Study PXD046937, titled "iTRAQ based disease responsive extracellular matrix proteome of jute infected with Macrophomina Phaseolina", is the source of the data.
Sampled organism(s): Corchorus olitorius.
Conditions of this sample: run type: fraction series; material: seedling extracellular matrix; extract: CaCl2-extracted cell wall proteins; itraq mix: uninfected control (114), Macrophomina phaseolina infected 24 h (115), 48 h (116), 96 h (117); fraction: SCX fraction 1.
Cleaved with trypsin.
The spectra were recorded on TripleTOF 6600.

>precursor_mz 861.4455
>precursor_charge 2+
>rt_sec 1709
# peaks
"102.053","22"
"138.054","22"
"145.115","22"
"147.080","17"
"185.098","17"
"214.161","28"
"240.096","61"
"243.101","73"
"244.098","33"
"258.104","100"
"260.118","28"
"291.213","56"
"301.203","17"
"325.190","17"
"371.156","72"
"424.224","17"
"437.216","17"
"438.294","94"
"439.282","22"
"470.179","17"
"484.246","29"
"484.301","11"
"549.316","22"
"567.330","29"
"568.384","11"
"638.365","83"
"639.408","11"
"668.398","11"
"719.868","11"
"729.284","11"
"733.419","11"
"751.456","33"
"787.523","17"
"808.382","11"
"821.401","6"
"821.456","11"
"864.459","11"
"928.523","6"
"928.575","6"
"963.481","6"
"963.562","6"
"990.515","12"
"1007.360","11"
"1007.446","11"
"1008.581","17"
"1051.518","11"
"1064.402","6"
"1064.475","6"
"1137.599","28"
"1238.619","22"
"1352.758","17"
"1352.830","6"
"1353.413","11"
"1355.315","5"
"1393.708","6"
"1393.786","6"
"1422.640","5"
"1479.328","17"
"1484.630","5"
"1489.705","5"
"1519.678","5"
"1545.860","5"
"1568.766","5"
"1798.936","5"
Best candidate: [+42.0106]-AEQLTEEQIAEFK[+144.1021] (confident)
Molecular formula: C73[13C]3H120N17[15N]O27
Calculated monoisotopic mass: 1720.8641 Da
Error: +7.1 ppm
Share of listed intensity explained: 41%
Bond coverage: 9 of 12
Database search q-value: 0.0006
Protein: Calcium-binding EF-hand (COLO4_24451, A0A1R3IA02)
Residues: 2-14
Organism: Corchorus olitorius
Observed mass: 1720.876 Da
Order not fixed by the main ion series: A1-E2, E6-Q8
Interpreted peaks: 291.213 y1; 438.294 y2; 567.330 y3; 638.365 y4; 751.456 y5; 1137.599 y8; 1238.619 y9; 243.101 b2; 371.156 b3; 484.246 b4; 549.316 y3-H2O